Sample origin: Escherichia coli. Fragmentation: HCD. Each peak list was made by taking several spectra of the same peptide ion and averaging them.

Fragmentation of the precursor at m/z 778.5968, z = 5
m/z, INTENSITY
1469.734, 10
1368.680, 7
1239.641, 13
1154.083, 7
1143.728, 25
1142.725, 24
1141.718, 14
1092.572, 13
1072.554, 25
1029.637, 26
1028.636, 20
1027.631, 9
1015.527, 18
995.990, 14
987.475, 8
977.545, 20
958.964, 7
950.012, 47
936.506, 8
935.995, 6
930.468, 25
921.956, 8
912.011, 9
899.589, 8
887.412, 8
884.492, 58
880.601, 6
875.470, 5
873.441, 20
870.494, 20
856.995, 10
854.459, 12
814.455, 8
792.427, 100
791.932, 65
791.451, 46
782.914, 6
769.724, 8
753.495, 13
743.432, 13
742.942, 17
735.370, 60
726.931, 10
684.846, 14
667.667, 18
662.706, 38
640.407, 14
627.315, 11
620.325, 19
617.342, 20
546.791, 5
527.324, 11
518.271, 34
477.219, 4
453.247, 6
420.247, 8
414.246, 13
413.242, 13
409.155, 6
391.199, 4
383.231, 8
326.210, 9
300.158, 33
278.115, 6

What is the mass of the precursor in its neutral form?
The m/z less the proton mass (1.00728), all multiplied by 5, is 3887.948 Da.

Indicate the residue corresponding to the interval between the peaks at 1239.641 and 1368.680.
Between the peaks lies a gap of 129.039, matching glutamate (E), for which the residue mass is 129.043.

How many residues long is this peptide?
Its length is 33 residues.

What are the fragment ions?
| m/z | ion |
|---|---|
| 420.247 | y4 |
| 792.427 | y7 |
| 977.545 | y9 |
| 1092.572 | y10 |
| 546.791 | y10(2+) |
| 1239.641 | y11 |
| 620.325 | y11(2+) |
| 1368.680 | y12 |
| 684.846 | y12(2+) |
| 1469.734 | y13 |
| 735.370 | y13(2+) |
| 873.441 | y15(2+) |
| 930.468 | y16(2+) |
| 995.990 | y17(2+) |
| 527.324 | b5 |
| 640.407 | b6 |
| 753.495 | b7 |
| 726.931 | b13(2+) |
| 791.451 | b14(2+) |
| 884.492 | b15(2+) |
| 950.012 | b16(2+) |
| 1015.527 | b17(2+) |
| 1072.554 | b18(2+) |
| 1154.083 | b19(2+) |
| 769.724 | b19(3+) |
| 921.956 | y16-17(2+) |
| 987.475 | y17-17(2+) |
| 278.115 | internal-NY |
| 300.158 | internal-GIE |
| 391.199 | internal-NYL |
| 409.155 | internal-MNY |

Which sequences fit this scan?
#1 KGIEVLLLSDRIDEWMMNYLTEFDGKPFQSVSK	0.99

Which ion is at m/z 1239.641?
m/z 1239.641 is assigned as y11, that is, the last 11 residues (FDGKPFQSVSK), charge 1+.

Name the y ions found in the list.
y4, y7, y9, y10, y11, y12, y13, y15, y16 and y17.